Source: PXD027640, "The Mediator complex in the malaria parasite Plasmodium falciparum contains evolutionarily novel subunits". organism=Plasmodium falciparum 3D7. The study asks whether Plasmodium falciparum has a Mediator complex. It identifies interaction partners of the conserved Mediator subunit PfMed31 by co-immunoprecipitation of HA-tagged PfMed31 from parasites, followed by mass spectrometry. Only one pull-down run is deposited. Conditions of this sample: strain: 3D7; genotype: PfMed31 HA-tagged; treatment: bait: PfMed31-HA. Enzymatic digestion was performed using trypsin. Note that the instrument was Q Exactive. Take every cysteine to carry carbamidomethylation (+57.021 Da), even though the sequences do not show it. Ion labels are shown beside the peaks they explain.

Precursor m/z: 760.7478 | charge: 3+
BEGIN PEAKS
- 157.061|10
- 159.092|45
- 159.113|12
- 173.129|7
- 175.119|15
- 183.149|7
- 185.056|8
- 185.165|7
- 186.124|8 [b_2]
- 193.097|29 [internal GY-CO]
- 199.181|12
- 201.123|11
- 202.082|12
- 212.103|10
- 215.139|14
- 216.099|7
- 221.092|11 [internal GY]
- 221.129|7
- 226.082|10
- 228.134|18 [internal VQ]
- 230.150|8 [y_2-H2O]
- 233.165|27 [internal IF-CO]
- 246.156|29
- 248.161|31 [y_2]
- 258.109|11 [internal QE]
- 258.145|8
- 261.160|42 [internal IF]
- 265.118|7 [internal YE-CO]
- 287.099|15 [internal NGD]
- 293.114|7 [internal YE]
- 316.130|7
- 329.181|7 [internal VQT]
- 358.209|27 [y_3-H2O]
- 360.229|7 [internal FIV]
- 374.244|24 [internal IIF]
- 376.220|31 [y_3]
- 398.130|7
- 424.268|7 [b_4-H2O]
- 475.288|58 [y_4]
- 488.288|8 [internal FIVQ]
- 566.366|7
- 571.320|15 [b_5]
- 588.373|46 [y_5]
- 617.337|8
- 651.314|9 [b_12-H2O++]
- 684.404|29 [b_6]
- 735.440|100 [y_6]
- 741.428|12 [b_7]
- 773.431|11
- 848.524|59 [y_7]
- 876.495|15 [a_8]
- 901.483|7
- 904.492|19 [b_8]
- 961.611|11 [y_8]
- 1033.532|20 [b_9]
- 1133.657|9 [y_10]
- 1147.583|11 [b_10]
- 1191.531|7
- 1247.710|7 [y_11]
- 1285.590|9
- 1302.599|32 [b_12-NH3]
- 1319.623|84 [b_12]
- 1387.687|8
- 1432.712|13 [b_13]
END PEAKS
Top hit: KGKQEIGYENGDIIFIVQTK
Chance of being right: 0.99
Modifications: none
Elemental formula: C103H166N26O32
Theoretical neutral mass: 2279.2161 Da
Matched intensity: 74%
Protein match: DnaJ protein, putative (PF3D7_0629200, C6KTC7)
Position in protein: 266-285
Species: Plasmodium falciparum